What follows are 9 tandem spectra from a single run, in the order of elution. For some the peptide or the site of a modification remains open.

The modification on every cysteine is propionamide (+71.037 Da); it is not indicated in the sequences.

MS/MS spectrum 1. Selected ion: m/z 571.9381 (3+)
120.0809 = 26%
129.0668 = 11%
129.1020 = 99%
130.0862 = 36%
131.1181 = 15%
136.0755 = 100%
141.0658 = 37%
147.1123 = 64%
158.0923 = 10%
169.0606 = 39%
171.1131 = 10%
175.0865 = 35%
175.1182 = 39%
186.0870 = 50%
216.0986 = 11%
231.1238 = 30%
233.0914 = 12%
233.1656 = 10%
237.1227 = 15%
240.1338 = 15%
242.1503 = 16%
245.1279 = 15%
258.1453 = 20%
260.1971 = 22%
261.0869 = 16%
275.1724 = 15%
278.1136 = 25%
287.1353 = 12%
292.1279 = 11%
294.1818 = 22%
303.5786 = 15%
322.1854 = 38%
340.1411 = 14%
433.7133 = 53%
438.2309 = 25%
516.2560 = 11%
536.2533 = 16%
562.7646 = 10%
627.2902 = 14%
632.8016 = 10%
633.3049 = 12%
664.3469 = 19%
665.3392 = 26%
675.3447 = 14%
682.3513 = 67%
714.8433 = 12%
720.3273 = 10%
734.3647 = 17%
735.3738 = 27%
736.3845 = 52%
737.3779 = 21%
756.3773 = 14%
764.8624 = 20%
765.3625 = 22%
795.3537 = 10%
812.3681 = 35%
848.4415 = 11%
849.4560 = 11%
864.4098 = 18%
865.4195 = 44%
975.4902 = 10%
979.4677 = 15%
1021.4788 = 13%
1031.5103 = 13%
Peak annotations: [(147.1123, "y1 +K"), (275.1724, "y2 +Q"), (438.2309, "y3 +Y"), (682.3513, "y5 +PF"), (1021.4788, "y7 +HW(ox)"), (632.8016, "y9++ +DK"), (764.8624, "y11++ +TY"), (186.0870, "b2 +AN"), (287.1353, "b3 +T"), (720.3273, "b11++"), (129.1020, "y1-H2O"), (130.0862, "y1-NH3"), (258.1453, "y2-NH3"), (665.3392, "y5-NH3"), (169.0606, "b2-NH3"), (812.3681, "b7-H2O"), (158.0923, "a2"), (120.0809, "F immonium"), (136.0755, "Y immonium"), (633.3049, "y9++ 13C"), (765.3625, "y11++ 13C")]
Proposed sequence: ANTYDKHW(ox)PFYQK (confidence 0.75)

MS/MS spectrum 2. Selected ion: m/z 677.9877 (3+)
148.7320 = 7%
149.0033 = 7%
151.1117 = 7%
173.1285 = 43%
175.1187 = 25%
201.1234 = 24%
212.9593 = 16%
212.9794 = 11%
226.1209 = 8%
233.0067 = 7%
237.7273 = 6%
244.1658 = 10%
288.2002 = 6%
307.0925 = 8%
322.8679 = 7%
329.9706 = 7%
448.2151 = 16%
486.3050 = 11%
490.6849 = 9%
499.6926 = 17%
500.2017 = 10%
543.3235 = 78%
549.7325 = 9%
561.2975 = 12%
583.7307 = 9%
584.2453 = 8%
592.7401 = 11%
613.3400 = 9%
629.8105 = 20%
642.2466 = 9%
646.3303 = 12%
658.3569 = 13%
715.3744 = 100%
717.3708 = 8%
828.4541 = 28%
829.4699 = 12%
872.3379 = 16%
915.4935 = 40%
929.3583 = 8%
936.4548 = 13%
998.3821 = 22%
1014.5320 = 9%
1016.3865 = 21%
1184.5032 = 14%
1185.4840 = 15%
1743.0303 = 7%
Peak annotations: [(175.1187, "y1 +R"), (486.3050, "y4 +PLT"), (543.3235, "y5 +G"), (658.3569, "y6 +D"), (715.3744, "y7 +G"), (828.4541, "y8 +L"), (915.4935, "y9 +S"), (642.2466, "b7"), (872.3379, "b9 +TE"), (929.3583, "b10 +G"), (1016.3865, "b11 +S"), (998.3821, "b11-H2O"), (499.6926, "b11-H2O++"), (592.7401, "b13-H2O++"), (173.1285, "internal-SL-CO"), (201.1234, "internal-SL")]
Proposed sequence: SGGSEHSTEGSVSLGDGPLTR via the M+2 peak (confidence 0.99)
Modifications: none | Formula: C81H132N26O35 | Theoretical neutral mass: 2028.9348 Da | Backbone bonds with an ion: 11 of 20 | Source protein: La ribonucleoprotein 4 (LARP4, F1MHD9) | Species: Bos taurus

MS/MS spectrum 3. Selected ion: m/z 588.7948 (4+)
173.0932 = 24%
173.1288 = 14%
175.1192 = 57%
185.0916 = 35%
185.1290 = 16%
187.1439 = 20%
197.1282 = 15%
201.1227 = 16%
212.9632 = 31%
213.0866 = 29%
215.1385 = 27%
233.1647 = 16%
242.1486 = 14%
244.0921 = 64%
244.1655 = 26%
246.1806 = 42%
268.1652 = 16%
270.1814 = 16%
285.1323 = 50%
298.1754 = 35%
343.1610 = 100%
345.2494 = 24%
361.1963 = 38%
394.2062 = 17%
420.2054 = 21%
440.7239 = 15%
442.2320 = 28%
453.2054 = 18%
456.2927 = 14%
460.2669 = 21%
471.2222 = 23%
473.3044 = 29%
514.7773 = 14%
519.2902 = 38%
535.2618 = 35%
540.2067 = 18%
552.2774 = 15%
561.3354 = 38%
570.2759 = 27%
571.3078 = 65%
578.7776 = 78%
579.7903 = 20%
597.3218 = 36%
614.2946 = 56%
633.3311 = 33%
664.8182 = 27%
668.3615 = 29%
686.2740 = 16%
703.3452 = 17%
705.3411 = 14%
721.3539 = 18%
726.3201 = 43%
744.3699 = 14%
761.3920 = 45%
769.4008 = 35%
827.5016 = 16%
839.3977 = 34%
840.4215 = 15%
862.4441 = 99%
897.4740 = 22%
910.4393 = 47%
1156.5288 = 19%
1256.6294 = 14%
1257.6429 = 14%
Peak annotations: [(175.1192, "y1 +R"), (361.1963, "y2 +W"), (460.2669, "y3 +V"), (597.3218, "y4 +H"), (668.3615, "y5 +A"), (769.4008, "y6 +T"), (897.4740, "y7 +Q"), (535.2618, "y9++ +GD"), (1156.5288, "y10 +S"), (578.7776, "y10++"), (614.2946, "y11++ +A"), (664.8182, "y12++ +T"), (721.3539, "y13++ +L"), (285.1323, "b2 +FH"), (726.3201, "b6"), (839.3977, "b7 +L"), (420.2054, "b7++"), (910.4393, "b8 +A"), (440.7239, "y7-NH3++")]
Proposed sequence: FHPSEQLALTASGDQTAHVWR via the M+1 peak (confidence 0.99)
Modifications: none | Formula: C104H155N31O32 | Theoretical neutral mass: 2350.1454 Da | Backbone bonds with an ion: 15 of 20 | Source protein: WD repeat-containing protein 37 (WDR37, A0ABI0NSG5) | Species: Bos taurus

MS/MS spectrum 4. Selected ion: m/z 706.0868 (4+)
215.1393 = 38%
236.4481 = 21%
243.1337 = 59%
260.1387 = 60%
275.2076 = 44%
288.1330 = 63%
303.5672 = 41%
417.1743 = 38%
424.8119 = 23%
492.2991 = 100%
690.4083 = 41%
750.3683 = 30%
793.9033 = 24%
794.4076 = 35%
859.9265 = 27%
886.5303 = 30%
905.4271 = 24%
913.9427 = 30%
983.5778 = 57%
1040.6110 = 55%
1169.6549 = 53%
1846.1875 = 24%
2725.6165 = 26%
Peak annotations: [(275.2076, "y2 +KK"), (793.9033, "y13++"), (288.1330, "b2 +TW"), (417.1743, "b3 +E"), (913.9427, "y15-NH3++"), (260.1387, "a2"), (794.4076, "y13++ 13C")]
Proposed sequence: TWELANNM(ox)QEAQSVDEIYKYDKK via the M+2 peak (confidence 0.55)

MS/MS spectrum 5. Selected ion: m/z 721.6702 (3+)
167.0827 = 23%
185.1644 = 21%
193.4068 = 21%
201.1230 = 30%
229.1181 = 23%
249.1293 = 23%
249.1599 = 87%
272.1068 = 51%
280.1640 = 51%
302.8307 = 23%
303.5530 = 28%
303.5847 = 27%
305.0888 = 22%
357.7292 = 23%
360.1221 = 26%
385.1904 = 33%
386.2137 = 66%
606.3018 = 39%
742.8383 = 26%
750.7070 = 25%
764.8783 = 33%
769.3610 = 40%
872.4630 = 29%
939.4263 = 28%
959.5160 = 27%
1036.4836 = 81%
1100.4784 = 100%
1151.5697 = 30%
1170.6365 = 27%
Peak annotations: [(386.2137, "y3 +PNR"), (606.3018, "y5 +GY"), (769.3610, "y6 +Y"), (385.1904, "y6++"), (1100.4784, "y9 +PSM(ox)"), (742.8383, "y12++ +PCL"), (939.4263, "y8-CH4SO"), (1036.4836, "y9-CH4SO")]
Proposed sequence: TTYQALPCLPSM(ox)YGYPNR via the M+1 peak (confidence 0.70); alternatively TTYQ(deam)ALPCLPSM(ox)YGYPNR (confidence 0.20)
Source protein: Coatomer subunit alpha (COPA, Q27954) | Species: Bos taurus

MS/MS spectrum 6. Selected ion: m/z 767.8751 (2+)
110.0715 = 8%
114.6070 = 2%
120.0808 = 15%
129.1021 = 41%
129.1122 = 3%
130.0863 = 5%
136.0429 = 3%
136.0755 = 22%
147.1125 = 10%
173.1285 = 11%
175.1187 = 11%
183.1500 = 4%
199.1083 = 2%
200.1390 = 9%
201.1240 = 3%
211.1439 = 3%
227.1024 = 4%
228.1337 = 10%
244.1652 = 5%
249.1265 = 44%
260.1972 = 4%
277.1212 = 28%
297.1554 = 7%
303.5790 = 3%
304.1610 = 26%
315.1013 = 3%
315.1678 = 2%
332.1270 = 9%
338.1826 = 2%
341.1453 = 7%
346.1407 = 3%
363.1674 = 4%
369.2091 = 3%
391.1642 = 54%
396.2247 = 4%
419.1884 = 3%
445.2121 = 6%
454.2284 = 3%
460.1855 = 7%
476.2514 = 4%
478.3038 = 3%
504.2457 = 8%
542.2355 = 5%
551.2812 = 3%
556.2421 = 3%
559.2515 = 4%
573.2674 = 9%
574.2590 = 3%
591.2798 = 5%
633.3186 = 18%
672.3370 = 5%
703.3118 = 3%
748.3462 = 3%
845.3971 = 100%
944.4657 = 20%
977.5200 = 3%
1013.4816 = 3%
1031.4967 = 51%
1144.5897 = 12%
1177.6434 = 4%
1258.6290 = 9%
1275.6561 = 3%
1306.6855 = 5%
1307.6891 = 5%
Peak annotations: [(175.1187, "y1 +R"), (304.1610, "y2 +E"), (419.1884, "y3 +D"), (633.3186, "y5 +TI"), (748.3462, "y6 +D"), (845.3971, "y7 +P"), (944.4657, "y8 +V"), (1031.4967, "y9 +S"), (1144.5897, "y10 +L"), (1258.6290, "y11 +N"), (277.1212, "b2 +M(diox)I"), (391.1642, "b3 +N"), (504.2457, "b4 +L"), (591.2798, "b5 +S"), (1013.4816, "y9-H2O"), (573.2674, "b5-H2O"), (574.2590, "b5-NH3"), (672.3370, "b6-H2O"), (136.0429, "a1"), (249.1265, "a2"), (363.1674, "a3"), (476.2514, "a4"), (173.1285, "internal-LS-CO"), (200.1390, "internal-IN-CO"), (201.1240, "internal-LS"), (228.1337, "internal-IN"), (297.1554, "internal-NLS-H2O"), (315.1678, "internal-NLS"), (129.1122, "R immonium")]
Proposed sequence: M(diox)INLSVPDTIDER (confidence 0.85)
Modifications: dioxidation on M1 | Formula: C63H107N17O25S | Theoretical neutral mass: 1533.7345 Da | Backbone bonds with an ion: 10 of 12

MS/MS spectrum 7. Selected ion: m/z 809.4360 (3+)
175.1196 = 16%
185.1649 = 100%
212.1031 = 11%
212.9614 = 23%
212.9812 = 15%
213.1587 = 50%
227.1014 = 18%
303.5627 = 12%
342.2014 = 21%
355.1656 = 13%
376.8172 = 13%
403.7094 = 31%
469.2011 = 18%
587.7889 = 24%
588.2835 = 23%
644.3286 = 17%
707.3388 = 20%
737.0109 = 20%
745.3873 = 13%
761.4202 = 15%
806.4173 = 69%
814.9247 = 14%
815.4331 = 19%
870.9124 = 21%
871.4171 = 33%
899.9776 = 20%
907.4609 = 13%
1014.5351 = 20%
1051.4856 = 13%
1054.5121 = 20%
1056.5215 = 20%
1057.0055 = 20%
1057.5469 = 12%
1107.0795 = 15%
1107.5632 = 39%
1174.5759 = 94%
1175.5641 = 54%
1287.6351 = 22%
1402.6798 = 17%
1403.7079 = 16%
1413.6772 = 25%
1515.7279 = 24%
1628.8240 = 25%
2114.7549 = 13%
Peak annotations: [(761.4202, "y7"), (1174.5759, "y11"), (587.7889, "y11++"), (1287.6351, "y12 +L"), (644.3286, "y12++"), (1402.6798, "y13 +D"), (1628.8240, "y15 +LL"), (814.9247, "y15++"), (899.9776, "y17++ +AV"), (1014.5351, "y20++ +GAT"), (1107.0795, "y22++ +GQ"), (213.1587, "b2 +LV"), (806.4173, "y15-NH3++"), (185.1649, "a2"), (212.1031, "internal-PN"), (342.2014, "internal-LLD"), (815.4331, "y15++ 13C")]
Proposed sequence: LVGQGATAVLLDLPNSDGETQAKK via the M+1 peak (confidence 0.85)
Modifications: none | Formula: C104H177N29O37 | Theoretical neutral mass: 2424.2860 Da | Backbone bonds with an ion: 8 of 23 | Source protein: 3-hydroxyacyl-CoA dehydrogenase type-2 (HSD17B10, O02691) | Species: Bos taurus

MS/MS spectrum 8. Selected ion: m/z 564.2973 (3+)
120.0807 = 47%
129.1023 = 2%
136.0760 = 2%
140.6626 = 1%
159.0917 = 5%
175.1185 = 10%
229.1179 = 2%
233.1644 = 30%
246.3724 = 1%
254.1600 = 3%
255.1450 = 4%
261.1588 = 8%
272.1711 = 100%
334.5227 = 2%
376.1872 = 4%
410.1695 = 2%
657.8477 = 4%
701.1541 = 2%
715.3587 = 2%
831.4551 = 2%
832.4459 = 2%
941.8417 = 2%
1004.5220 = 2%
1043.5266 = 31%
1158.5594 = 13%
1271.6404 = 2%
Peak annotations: [(175.1185, "y1 +R"), (272.1711, "y2 +P"), (657.8477, "y10++"), (715.3587, "y11++ +D"), (261.1588, "b2 +FL"), (376.1872, "b3 +D"), (1004.5220, "b8"), (254.1600, "y2-H2O"), (255.1450, "y2-NH3"), (233.1644, "a2"), (229.1179, "internal-LD"), (120.0807, "F immonium"), (159.0917, "W immonium")]
Proposed sequence: FLDPDRFLWLDPR via the M+1 peak (confidence 0.85)
Modifications: none | Formula: C81H116N20O20 | Theoretical neutral mass: 1688.8675 Da | Backbone bonds with an ion: 5 of 12 | Source protein: Protein amnionless (AMN, F1MQD9) | Species: Bos taurus

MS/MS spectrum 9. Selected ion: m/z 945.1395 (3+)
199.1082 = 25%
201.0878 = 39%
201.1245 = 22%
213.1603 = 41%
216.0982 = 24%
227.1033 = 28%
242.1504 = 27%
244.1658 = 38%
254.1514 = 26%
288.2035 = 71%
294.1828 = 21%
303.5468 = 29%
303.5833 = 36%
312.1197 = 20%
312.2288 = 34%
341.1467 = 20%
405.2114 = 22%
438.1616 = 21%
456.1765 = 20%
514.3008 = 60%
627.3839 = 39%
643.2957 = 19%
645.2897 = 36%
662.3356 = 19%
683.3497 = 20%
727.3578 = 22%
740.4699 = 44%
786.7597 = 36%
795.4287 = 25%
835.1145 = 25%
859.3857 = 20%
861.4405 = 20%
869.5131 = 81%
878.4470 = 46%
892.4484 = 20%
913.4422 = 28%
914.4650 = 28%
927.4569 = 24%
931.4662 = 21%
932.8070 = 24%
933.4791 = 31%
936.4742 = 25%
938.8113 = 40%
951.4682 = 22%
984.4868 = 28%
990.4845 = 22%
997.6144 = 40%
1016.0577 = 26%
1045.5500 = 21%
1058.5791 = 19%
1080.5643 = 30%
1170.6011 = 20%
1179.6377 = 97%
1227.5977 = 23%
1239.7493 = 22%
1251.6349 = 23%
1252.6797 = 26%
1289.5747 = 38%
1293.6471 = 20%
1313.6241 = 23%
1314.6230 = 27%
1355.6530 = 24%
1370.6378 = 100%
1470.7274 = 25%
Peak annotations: [(288.2035, "y2 +IR"), (514.3008, "y4 +PE"), (627.3839, "y5 +L"), (740.4699, "y6 +L"), (869.5131, "y7 +E"), (997.6144, "y8 +K"), (1239.7493, "y10 +EL"), (1016.0577, "y16++"), (1080.5643, "y17++ +E"), (1179.6377, "y19++ +PT"), (201.0878, "b2 +EA"), (312.1197, "b3-H2O"), (456.1765, "b5-H2O"), (938.8113, "p-NH3+++")]
Proposed sequence: EAEGSPTEYEKEIEELKELLPEIR via the M+2 peak (confidence 0.90)
Modifications: none | Formula: C124H199N29O46 | Theoretical neutral mass: 2830.4124 Da | Backbone bonds with an ion: 11 of 23 | Source protein: Nuclear autoantigenic sperm protein (NASP, Q2T9P4) | Species: Bos taurus

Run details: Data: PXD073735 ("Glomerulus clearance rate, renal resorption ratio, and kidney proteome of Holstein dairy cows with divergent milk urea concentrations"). Sampled organism(s): Bos taurus. Experimental condition: strain: German Holstein; material: kidney cortex and medulla; medium: total mixed ration, 15% crude protein. Digestion: trypsin. The spectra were recorded on Q Exactive HF.